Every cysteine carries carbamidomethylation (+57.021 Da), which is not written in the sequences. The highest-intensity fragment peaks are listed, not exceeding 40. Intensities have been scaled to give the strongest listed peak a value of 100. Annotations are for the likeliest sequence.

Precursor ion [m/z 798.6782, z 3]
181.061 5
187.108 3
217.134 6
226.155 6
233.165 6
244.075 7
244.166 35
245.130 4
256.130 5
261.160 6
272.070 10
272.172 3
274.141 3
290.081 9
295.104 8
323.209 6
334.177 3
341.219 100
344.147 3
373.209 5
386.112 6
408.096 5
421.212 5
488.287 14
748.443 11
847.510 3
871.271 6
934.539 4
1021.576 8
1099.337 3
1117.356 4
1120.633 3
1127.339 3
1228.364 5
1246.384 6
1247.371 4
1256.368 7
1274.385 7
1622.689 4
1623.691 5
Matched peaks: y2 +PK (244.166), y3 +P (341.219), y4 +F (488.287), y6 +FI (748.443), y7 +V (847.510), y8 +S (934.539), y9 +S (1021.576), y10 +V (1120.633), b11 (1274.385), y2-H2O (226.155), y3-H2O (323.209), b3-H2O (408.096), b10-H2O (1127.339), b11-H2O (1256.368), a11 (1246.384), int VS (187.108), int FP-CO (217.134), int FI-CO (233.165), int FP (245.130), int VSS-H2O (256.130), int FI (261.160), int VSS (274.141), int SVF (334.177), int VSSV (373.209), int SSVF (421.212)
Proposed sequence: ECNPCGCTGSEVSSVFIFPPK and a sodium ion in place of a proton (+21.982 Da), position not fixed by the fragments (prob. 40%)

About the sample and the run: In terms of species, the sample is from Glycine max. The sample: strain: Williams 82; material: stem; genotype: GmIFS2-YFP transgenic; treatment: Sclerotinia sclerotiorum infection; extract: anti-GFP co-immunoprecipitation. The digestion used trypsin. Which instrument? Q Exactive.